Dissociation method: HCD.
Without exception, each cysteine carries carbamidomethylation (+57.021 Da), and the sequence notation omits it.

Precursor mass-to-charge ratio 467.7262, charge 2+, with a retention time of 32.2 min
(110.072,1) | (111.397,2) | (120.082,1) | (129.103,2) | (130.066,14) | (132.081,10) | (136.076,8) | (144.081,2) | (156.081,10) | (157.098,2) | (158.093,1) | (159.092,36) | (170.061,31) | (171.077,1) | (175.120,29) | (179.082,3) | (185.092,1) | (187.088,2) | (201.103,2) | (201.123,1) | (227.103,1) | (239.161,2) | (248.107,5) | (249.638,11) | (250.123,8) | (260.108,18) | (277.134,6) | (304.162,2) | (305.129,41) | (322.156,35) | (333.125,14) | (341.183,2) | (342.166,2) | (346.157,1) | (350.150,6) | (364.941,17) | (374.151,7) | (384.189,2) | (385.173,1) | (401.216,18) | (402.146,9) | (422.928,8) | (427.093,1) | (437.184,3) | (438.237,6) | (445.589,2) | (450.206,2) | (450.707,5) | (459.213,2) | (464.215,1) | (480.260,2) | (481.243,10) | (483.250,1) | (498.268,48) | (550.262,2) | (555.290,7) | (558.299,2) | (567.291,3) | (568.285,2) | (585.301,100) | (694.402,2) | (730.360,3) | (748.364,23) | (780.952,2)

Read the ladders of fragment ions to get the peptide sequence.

From precursor m/z 467.7262 and charge 2+, the neutral mass comes to 933.438 Da.

Start at 19.018 (water plus a proton) and follow the y series from the C-terminus:
y1 175.120: +156.102 = R
y2 304.162: +129.042 = E
y3 401.216: +97.054 = P
y4 498.268: +97.052 = P
y5 585.301: +87.033 = S
y6 748.364: +163.063 = Y
From the last y ion to the intact peptide (MH+): 186.08 = W

Stepping through the b ions from the N-terminus, beginning from a proton (1.007):
b2 350.150: +349.143 = a gap, perhaps W + Y
b3 437.184: +87.034 = S

The sequence assigned to this spectrum is WYSPPER, and its computed mass is 933.434 Da.

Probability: 0.99
Peak annotations: y_1 at 175.120 | y_2 at 304.162 | y_3 at 401.216 | y_4 at 498.268 | y_4^2+ at 249.638 | y_5 at 585.301 | y_6 at 748.364 | b_2 at 350.150 | b_3 at 437.184 | y_1-NH3 at 158.093 | y_3-NH3 at 384.189 | y_4-H2O at 480.260 | y_4-NH3 at 481.243 | y_5-H2O at 567.291 | y_6-H2O at 730.360 | a_2 at 322.156 | p-NH3^2+ at 459.213 | internal SP-CO at 157.098 | internal SP at 185.092 | internal PE at 227.103 | imm(Y) at 136.076 | imm(W) at 159.092